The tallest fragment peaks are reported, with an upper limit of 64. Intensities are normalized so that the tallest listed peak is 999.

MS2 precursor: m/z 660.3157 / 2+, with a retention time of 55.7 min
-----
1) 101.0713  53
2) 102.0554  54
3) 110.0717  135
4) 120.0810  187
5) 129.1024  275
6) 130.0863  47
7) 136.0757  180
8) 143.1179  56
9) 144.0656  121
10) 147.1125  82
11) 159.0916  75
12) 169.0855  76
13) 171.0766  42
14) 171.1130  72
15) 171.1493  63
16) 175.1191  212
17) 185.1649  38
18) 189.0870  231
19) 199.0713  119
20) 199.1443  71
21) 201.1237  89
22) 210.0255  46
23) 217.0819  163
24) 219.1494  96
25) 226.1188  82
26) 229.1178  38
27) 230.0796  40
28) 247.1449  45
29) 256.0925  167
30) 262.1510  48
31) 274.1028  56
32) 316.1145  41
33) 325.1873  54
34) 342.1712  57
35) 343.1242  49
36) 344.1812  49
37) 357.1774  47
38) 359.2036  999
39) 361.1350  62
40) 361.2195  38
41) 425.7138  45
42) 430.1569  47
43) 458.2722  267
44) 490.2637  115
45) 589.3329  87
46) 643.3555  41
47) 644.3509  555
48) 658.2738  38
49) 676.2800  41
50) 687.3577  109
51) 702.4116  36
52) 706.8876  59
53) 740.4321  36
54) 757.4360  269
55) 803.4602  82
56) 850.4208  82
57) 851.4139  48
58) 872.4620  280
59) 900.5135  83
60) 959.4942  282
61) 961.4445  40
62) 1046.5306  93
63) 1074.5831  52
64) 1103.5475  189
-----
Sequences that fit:
* DTGSSN(+0.98)LWVPSR - near certain, 99%
Molecular formula: C56H86N16O21 | Calculated mass: 1318.6153 Da | Precursor error: +1.1 ppm | Share of listed intensity explained: 59% | Backbone bonds with an ion: 10 of 11 | Organism: Homo sapiens | Measured neutral mass: 1318.617 Da
Matched peaks: 159.09 imm(W), 175.12 y(1), 189.09 a(2), 199.07 b(2)-18, 201.12 internal N(+0.98)L-28, 217.08 b(2), 229.12 internal N(+0.98)L, 256.09 b(3)-18, 262.15 y(2), 274.10 b(3), 343.12 b(4)-18, 359.20 y(3), 361.14 b(4), 430.16 b(5)-18, 458.27 y(4), 644.35 y(5), 658.27 b(7)-18, 676.28 b(7), 757.44 y(6), 872.46 y(7), 959.49 y(8), 1046.53 y(9), 1103.55 y(10)

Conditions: The specimen is from Homo sapiens. Experimental condition: material: lung tissue; clinical group: lung adenocarcinoma tumor; method: nanoLC-MS/MS, Q Exactive Plus, data-dependent, label-free. How were the ions fragmented? By HCD.